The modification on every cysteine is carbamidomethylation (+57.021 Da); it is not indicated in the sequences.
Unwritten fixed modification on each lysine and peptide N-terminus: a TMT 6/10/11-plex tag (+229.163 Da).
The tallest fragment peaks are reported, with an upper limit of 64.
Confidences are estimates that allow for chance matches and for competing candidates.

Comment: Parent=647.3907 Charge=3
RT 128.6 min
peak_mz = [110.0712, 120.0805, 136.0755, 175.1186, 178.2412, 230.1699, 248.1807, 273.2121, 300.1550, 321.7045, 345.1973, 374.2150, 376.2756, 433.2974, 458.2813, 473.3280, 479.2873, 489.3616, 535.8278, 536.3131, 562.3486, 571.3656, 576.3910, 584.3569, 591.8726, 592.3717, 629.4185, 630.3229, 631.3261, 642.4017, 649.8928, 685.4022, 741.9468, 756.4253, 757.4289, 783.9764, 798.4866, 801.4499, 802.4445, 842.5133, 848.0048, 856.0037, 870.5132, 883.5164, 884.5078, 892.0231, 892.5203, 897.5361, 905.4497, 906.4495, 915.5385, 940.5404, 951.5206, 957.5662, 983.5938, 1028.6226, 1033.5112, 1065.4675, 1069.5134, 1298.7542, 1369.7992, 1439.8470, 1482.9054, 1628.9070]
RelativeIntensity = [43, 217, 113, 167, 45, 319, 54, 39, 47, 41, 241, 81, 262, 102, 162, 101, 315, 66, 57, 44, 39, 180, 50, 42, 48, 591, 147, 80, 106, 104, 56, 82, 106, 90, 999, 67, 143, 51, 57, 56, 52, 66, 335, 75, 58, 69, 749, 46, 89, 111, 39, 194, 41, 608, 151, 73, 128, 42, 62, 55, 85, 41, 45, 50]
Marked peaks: 175.1186 y1+, 230.1699 cleaved tag, 300.1550 internal-LAD, 345.1973 b1+, 374.2150 y3+, 458.2813 b2+, 479.2873 y6++, 535.8278 y7++, 571.3656 b3+, 584.3569 internal-PKE, 592.3717 y8++, 642.4017 b4+, 685.4022 y10++, 741.9468 y11++, 757.4289 b5+, 783.9764 b10++, 798.4866 y12++, 842.5133 a6+, 848.0048 b11++, 870.5132 b6+, 940.5404 y6-NH3+, 957.5662 y6+, 983.5938 b7+, 1298.7542 y9+, 1369.7992 y10+
Top hit: DILADLIPKEQAR
Confidence: 0.99
Modified residues: only the fixed ones
Theoretical neutral mass: 1939.1508 Da
Explained intensity: 59%
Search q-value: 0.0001
From protein: Citrate synthase (CS, A0ABI7ZYG6)
Observed mass: 1939.150 Da

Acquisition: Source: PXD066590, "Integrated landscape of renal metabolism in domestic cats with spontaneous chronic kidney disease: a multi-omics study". The specimen is from Felis catus. The sample: material: kidney cortex. enzyme=trypsin. Tandem mass spectra were obtained on Orbitrap Fusion Lumos.